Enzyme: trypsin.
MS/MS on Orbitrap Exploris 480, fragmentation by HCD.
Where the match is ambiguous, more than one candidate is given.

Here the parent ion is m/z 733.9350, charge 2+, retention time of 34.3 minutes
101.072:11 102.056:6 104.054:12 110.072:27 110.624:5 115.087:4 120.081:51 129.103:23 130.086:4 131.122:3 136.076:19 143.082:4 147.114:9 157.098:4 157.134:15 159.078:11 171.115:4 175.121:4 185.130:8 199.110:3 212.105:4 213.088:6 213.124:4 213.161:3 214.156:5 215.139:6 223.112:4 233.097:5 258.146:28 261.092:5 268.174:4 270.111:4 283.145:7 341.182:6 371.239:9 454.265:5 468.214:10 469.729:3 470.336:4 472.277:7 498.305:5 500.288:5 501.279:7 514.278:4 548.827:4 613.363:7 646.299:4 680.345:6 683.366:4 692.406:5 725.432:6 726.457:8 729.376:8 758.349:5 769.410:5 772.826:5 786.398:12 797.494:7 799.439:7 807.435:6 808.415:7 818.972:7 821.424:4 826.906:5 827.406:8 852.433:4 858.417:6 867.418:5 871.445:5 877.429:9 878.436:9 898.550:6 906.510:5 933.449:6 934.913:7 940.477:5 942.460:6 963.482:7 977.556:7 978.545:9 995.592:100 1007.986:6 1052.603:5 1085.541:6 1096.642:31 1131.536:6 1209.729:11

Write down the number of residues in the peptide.
It has 14 residues.

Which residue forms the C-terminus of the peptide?
Arginine, i.e. R.

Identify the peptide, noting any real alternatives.
TGVLTPTAILEPVR (firm)

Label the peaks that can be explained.
102.06 -> imm(E), 159.08 -> b(2)+, 175.12 -> y(1)+, 258.15 -> b(3)+, 371.24 -> y(3)+, 454.27 -> b(5)-H2O+, 472.28 -> b(5)+, 498.31 -> y(9)++, 500.29 -> y(4)+, 548.83 -> y(10)++, 613.36 -> y(5)+, 725.43 -> precursor-NH3++, 726.46 -> y(6)+, 797.49 -> y(7)+, 898.55 -> y(8)+, 995.59 -> y(9)+, 1096.64 -> b(11)+, 1209.73 -> y(11)+

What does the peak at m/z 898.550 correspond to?
The peak at m/z 898.550 comes from y(8)+, that is, the last 8 residues (TAILEPVR), charge 1+.

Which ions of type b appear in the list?
b2, b3, b5 and b11.

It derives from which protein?
DNA ligase (ligA, A0A6N7IPP2, Desulfofundulus thermobenzoicus), residues 334 to 347; the same sequence is also encoded elsewhere (other genes: 1).

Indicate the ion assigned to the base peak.
Peak m/z 995.592 -> y(9)+: the last 9 residues (PTAILEPVR), charge 1+.